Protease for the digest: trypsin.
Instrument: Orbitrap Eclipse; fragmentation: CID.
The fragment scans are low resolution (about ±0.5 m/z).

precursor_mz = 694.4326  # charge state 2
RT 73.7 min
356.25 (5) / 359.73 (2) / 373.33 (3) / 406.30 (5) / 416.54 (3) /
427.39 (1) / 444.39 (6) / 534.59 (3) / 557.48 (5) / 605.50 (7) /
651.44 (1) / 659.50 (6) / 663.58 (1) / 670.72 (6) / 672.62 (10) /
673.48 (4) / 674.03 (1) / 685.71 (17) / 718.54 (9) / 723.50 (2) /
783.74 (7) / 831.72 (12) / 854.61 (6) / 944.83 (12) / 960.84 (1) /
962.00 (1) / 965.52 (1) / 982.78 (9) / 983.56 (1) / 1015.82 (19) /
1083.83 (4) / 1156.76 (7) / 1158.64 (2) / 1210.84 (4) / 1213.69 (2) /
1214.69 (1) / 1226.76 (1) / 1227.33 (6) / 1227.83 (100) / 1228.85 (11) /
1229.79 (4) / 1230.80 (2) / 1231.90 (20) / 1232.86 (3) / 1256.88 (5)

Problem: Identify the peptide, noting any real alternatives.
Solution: (+304.21)-TQALILAPTR
Chance of being right: 99%

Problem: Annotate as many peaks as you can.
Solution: y3 +PTR = 373.33, y4 +A = 444.39, y5 +L = 557.48, y7 +LI = 783.74, y8 +A = 854.61, y9 +Q = 982.78, b1 +(+304.21)-T = 406.30, b2 +Q = 534.59, b3 +A = 605.50, b4 +L = 718.54, b5 +I = 831.72, b6 +L = 944.83, b7 +A = 1015.82, y3-NH3 = 356.25, parent-H2O++ = 685.71